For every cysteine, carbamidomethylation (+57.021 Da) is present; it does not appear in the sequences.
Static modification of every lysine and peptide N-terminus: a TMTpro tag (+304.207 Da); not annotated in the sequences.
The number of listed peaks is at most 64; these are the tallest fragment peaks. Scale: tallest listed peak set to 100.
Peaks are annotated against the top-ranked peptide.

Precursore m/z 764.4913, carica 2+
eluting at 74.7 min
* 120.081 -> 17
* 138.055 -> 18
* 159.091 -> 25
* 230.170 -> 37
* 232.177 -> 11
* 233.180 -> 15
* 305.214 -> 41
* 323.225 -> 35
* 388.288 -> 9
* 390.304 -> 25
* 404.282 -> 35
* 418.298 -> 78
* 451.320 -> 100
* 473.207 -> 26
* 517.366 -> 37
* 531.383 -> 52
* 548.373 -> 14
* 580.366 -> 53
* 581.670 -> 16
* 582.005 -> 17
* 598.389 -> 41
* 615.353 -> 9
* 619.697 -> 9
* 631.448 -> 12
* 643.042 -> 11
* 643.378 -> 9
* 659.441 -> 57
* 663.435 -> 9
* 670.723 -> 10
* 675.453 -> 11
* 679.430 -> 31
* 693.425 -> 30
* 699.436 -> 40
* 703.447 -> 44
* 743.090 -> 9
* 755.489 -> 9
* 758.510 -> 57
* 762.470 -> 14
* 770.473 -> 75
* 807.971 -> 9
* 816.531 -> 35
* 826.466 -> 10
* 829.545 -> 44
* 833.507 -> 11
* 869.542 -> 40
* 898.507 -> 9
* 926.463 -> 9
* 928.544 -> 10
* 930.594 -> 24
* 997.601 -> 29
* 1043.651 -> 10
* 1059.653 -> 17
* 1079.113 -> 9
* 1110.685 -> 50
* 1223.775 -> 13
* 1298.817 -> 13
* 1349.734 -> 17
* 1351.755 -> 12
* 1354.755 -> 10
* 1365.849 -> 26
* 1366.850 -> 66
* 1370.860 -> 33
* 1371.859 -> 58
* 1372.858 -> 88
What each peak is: 451.320 = y1, 598.389 = y2, 699.436 = y3, 770.473 = y4, 869.542 = y5, 997.601 = y6, 1110.685 = y7, 418.298 = b1, 531.383 = b2, 659.441 = b3, 758.510 = b4, 829.545 = b5, 930.594 = b6, 1059.653 = b7-H2O, 390.304 = a1, 631.448 = a3, 755.489 = prec-H2O++, 120.081 = F immonium, 305.214 = whole tag
ID: LLQVATFK, probability 99%
Modified residues: only the fixed ones | Monoisotopic mass: 1526.9681 Da | Precursor mass error: -0.1 ppm | Share of listed intensity explained: 45% | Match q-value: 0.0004 | Specificity: one end was not made by the enzyme | Stretches of unproven order: none

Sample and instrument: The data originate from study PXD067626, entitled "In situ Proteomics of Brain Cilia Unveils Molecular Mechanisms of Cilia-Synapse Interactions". The sample derives from Mus musculus. Conditions of this sample: extract: streptavidin-enriched biotinylated proteins; fraction: fraction 11. The enzyme used for digestion was trypsin. These are HCD spectra.